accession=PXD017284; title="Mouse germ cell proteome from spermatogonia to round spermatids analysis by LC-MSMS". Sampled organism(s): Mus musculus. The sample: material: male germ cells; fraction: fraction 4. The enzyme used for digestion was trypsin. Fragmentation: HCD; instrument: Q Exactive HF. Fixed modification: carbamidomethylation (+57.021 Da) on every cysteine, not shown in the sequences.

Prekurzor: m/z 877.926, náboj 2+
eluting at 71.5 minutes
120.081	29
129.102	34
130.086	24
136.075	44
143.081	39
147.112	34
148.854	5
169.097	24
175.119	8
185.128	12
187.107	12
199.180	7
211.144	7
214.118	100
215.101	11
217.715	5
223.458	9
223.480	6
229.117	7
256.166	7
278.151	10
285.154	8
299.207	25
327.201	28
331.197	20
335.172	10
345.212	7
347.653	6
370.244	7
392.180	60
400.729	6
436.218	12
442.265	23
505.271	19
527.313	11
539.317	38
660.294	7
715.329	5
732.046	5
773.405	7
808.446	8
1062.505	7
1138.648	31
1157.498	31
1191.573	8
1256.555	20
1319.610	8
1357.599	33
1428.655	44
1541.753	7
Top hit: AAALATVNAWAEQTGMK + a sodium ion in place of a proton (+21.982 Da) (site open)
Match probability: 90%
Lower-ranked matches: none
Source protein: Cytoskeleton-associated protein 5 (Ckap5, A2AGT5)
Position in protein: 959-975
What each peak is: {"129.102": "y1-H2O+", "130.086": "y1-NH3+", "143.081": "b2+", "147.112": "y1+", "185.128": "internal AL", "214.118": "b3+", "256.166": "internal AAL", "278.151": "y2+", "285.154": "internal VNA", "299.207": "a4+", "327.201": "b4+", "335.172": "y3+", "436.218": "y4+", "1157.498": "y10+", "1191.573": "b12+", "1256.555": "y11+", "1319.610": "b13+", "1357.599": "y12+", "1428.655": "y13+", "1541.753": "y14+"}